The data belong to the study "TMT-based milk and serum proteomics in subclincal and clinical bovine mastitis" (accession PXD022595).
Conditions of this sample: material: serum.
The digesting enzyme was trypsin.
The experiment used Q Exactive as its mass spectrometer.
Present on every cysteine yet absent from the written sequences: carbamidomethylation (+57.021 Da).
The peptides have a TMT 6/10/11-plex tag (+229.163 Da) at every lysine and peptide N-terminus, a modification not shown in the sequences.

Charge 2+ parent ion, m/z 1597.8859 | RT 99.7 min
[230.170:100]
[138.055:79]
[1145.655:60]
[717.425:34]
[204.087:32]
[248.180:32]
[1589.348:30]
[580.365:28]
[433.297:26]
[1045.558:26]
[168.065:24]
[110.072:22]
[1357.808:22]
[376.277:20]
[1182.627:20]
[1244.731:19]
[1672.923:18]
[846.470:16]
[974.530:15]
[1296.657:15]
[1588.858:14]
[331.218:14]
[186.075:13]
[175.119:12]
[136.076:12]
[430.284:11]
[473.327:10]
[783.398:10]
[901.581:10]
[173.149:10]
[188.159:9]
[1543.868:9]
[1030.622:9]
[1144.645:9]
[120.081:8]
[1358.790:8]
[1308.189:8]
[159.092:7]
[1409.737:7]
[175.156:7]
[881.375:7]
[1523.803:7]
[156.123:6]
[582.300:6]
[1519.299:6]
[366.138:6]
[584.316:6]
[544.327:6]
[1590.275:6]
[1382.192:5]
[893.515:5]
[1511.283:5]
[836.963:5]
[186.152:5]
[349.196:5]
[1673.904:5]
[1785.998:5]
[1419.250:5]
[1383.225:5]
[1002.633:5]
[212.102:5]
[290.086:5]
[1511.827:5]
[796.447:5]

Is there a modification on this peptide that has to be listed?
No modifications to list.

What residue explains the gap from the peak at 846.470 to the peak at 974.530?
Gap of 128.060 observed, consistent with residue mass 128.059 for glutamine (Q).

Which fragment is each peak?
y1 at 376.277, y2 at 433.297, y3 at 580.365, y4 at 717.425, y5 at 846.470, y6 at 974.530, y7 at 1045.558, y8 at 1182.627, y9 at 1296.657, y10 at 1409.737, y20²⁺ at 1383.225, b1 at 331.218, b2 at 430.284, b4 at 544.327, b5 at 901.581, b6 at 1030.622, b7 at 1145.655, b8 at 1244.731, b9 at 1357.808, b10 at 1543.868, b11 at 1672.923, b11²⁺ at 836.963, b12 at 1785.998, b12²⁺ at 893.515, b19²⁺ at 1308.189, a6 at 1002.633, prec-H2O²⁺ at 1588.858, prec-NH3²⁺ at 1589.348, H immonium at 110.072, F immonium at 120.081, W immonium at 159.092, cleaved tag at 230.170

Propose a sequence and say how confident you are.
TVGGKEDVIWELLNHAQEHFGK
P(correct): 99%